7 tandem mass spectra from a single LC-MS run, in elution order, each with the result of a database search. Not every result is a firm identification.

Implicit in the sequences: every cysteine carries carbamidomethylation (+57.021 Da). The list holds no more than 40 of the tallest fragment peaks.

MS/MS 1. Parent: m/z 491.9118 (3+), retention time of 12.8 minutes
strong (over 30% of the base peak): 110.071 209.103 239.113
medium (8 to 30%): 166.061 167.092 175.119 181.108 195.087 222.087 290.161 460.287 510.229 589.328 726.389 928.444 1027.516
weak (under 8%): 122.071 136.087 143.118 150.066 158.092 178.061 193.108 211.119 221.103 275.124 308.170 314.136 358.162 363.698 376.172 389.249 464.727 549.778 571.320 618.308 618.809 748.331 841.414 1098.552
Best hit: THHAVSDHEATLR, 99%
Share of listed intensity explained: 78%; Measured neutral mass: 1472.714 Da
Matched peaks:
- 110.071: imm H
- 158.092: y(1)-NH3+
- 175.119: y(1)+
- 181.108: internal HA-CO
- 209.103: internal HA
- 211.119: a(2)+
- 221.103: b(2)-H2O+
- 239.113: b(2)+
- 275.124: internal HH
- 308.170: internal HAV
- 358.162: b(3)-H2O+
- 363.698: y(6)++
- 376.172: b(3)+
- 389.249: y(3)+
- 460.287: y(4)+
- 464.727: y(8)++
- 549.778: y(10)++
- 571.320: y(5)-H2O+
- 589.328: y(5)+
- 618.308: y(11)++
- 618.809: y(11)++ isotope
- 726.389: y(6)+
- 748.331: b(7)+
- 841.414: y(7)+
- 928.444: y(8)+
- 1027.516: y(9)+
- 1098.552: y(10)+

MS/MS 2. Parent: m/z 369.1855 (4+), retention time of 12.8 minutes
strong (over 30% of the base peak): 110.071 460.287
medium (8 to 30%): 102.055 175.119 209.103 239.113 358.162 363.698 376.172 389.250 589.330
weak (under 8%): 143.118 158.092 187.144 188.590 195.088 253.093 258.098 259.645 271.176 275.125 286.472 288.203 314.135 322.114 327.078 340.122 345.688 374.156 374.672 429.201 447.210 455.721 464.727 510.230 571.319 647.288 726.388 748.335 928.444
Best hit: THHAVSDHEATLR, 99%
Share of listed intensity explained: 85%; Measured neutral mass: 1472.713 Da
Matched peaks:
- 102.055: imm E
- 110.071: imm H
- 158.092: y(1)-NH3+
- 175.119: y(1)+
- 188.590: b(3)++
- 209.103: internal HA
- 239.113: b(2)+
- 253.093: internal DH
- 271.176: y(2)-NH3+
- 275.125: internal HH
- 288.203: y(2)+
- 322.114: internal SDH-H2O
- 340.122: internal SDH
- 358.162: b(3)-H2O+
- 363.698: y(6)++
- 374.672: b(7)++
- 376.172: b(3)+
- 389.250: y(3)+
- 429.201: b(4)-H2O+
- 447.210: b(4)+
- 455.721: y(8)-H2O++
- 460.287: y(4)+
- 464.727: y(8)++
- 571.319: y(5)-H2O+
- 589.330: y(5)+
- 726.388: y(6)+
- 748.335: b(7)+
- 928.444: y(8)+

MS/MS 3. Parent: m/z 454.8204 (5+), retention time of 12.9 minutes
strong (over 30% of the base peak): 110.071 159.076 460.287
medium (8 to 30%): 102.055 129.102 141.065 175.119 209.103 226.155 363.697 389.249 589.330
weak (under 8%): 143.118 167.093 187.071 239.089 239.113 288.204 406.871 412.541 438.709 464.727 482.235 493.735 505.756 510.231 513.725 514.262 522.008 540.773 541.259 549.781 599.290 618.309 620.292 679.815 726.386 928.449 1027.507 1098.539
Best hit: DAPKTHM[+15.9949]THHAVSDHEATLR, 99%
Share of listed intensity explained: 79%; Measured neutral mass: 2269.066 Da
Matched peaks:
- 102.055: imm E
- 110.071: imm H
- 159.076: a(2)+
- 175.119: y(1)+
- 187.071: b(2)+
- 209.103: internal HA
- 226.155: internal PK
- 239.113: internal TH
- 288.204: y(2)+
- 363.697: y(6)++
- 389.249: y(3)+
- 412.541: y(11)+++
- 460.287: y(4)+
- 464.727: y(8)++
- 514.262: y(9)++
- 540.773: y(10)-H2O++
- 541.259: y(10)-NH3++
- 549.781: y(10)++
- 589.330: y(5)+
- 618.309: y(11)++
- 620.292: y(16)+++
- 726.386: y(6)+
- 928.449: y(8)+
- 1027.507: y(9)+

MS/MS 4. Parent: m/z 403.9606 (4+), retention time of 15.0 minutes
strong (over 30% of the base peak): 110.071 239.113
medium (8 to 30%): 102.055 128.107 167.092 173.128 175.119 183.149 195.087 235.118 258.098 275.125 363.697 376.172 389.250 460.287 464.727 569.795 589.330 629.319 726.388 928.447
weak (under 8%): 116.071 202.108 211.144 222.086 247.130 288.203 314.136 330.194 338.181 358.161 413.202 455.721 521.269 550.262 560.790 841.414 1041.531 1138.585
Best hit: VTHHPLSDHEATLR, 50% / VTHHPISDHEATLR, 50%
I/L variants: identical fragment masses.
Measured neutral mass: 1611.813 Da
Matched peaks (top candidate):
- 102.055: imm E
- 110.071: imm H
- 173.128: a(2)+
- 175.119: y(1)+
- 183.149: internal PL-CO
- 211.144: internal PL
- 235.118: internal HP
- 239.113: internal TH
- 247.130: internal HH-CO
- 275.125: internal HH
- 288.203: y(2)+
- 338.181: b(3)+
- 358.161: internal THH-H2O
- 363.697: y(6)++
- 376.172: internal THH
- 389.250: y(3)+
- 413.202: internal PLSD
- 455.721: y(8)-H2O++
- 460.287: y(4)+
- 464.727: y(8)++
- 521.269: y(9)++
- 550.262: internal PLSDH
- 560.790: y(10)-H2O++
- 569.795: y(10)++
- 589.330: y(5)+
- 629.319: y(11)-H2O++
- 726.388: y(6)+
- 841.414: y(7)+
- 928.447: y(8)+
- 1041.531: y(9)+
- 1138.585: y(10)+

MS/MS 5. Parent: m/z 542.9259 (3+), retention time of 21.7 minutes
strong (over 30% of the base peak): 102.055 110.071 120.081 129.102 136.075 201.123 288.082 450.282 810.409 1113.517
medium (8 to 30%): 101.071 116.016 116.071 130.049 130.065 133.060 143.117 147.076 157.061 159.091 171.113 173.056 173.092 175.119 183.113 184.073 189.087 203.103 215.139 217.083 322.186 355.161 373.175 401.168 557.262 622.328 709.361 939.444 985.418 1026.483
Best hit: LGDDISSETSGDFRK, 99%
Share of listed intensity explained: 53%; Measured neutral mass: 1625.756 Da
Matched peaks:
- 102.055: imm E
- 120.081: imm F
- 129.102: y(1)-H2O+
- 143.117: a(2)+
- 171.113: b(2)+
- 288.082: internal GDD
- 401.168: b(4)+
- 450.282: y(3)+
- 557.262: y(10)++
- 622.328: y(5)+
- 709.361: y(6)+
- 810.409: y(7)+
- 939.444: y(8)+
- 1026.483: y(9)+
- 1113.517: y(10)+

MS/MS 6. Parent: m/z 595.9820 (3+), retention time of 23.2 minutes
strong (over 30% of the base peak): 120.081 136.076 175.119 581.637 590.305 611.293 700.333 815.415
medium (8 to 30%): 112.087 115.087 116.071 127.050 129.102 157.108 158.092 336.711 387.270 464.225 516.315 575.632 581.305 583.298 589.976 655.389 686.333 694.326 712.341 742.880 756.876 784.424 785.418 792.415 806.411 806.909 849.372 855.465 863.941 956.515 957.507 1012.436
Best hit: RGYSFTTTAEREIVR, 99%
Share of listed intensity explained: 71%; Measured neutral mass: 1784.924 Da
Matched peaks:
- 112.087: imm R-NH3
- 120.081: imm F
- 136.076: imm Y
- 157.108: y(1)-H2O+
- 158.092: y(1)-NH3+
- 175.119: y(1)+
- 336.711: y(5)++
- 387.270: y(3)+
- 464.225: b(4)+
- 516.315: y(4)+
- 583.298: a(5)+
- 589.976: prec-H2O+++
- 590.305: prec-NH3+++
- 611.293: b(5)+
- 655.389: y(5)-NH3+
- 694.326: b(6)-H2O+
- 700.333: b(12)++
- 712.341: b(6)+
- 756.876: b(13)++
- 784.424: y(6)-NH3+
- 806.411: b(14)++
- 806.909: y(14)-NH3++
- 815.415: y(14)++
- 855.465: y(7)-NH3+
- 956.515: y(8)-NH3+

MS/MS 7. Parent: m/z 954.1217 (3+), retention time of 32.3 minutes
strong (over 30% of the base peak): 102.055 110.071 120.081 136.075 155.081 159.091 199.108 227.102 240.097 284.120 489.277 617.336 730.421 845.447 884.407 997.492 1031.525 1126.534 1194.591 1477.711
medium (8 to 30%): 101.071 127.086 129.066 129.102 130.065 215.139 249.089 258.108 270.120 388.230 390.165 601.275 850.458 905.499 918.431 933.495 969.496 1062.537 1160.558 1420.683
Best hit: M[+15.9949]EPRAPWIEQEGPEYWDLQTRNV, 99%
Share of listed intensity explained: 79%; Measured neutral mass: 2859.343 Da
Matched peaks:
- 101.071: imm Q
- 102.055: imm E
- 127.086: internal GP-CO
- 136.075: imm Y
- 155.081: internal GP
- 159.091: imm W
- 199.108: internal EP-CO
- 227.102: internal EP
- 240.097: internal EQ-H2O
- 249.089: a(2)+
- 258.108: internal EQ
- 388.230: y(3)+
- 390.165: internal PEY
- 489.277: y(4)+
- 601.275: b(5)+
- 617.336: y(5)+
- 730.421: y(6)+
- 845.447: y(7)+
- 884.407: b(7)+
- 933.495: b(8)-CH4SO+
- 969.496: a(8)+
- 997.492: b(8)+
- 1031.525: y(8)+
- 1062.537: b(9)-CH4SO+
- 1126.534: b(9)+
- 1194.591: y(9)+
- 1420.683: y(11)+
- 1477.711: y(12)+

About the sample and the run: Sample: Homo sapiens. The sample: strain: EBV-transformed B-lymphoblastoid cell line; material: cells; medium: RPMI with 10% fetal calf serum; extract: HLA-DQ bound peptides, anti-DQ affinity purification and acid elution; method: nano-LC C18, Q Exactive data-dependent acquisition, positive mode. Fragmentation | HCD.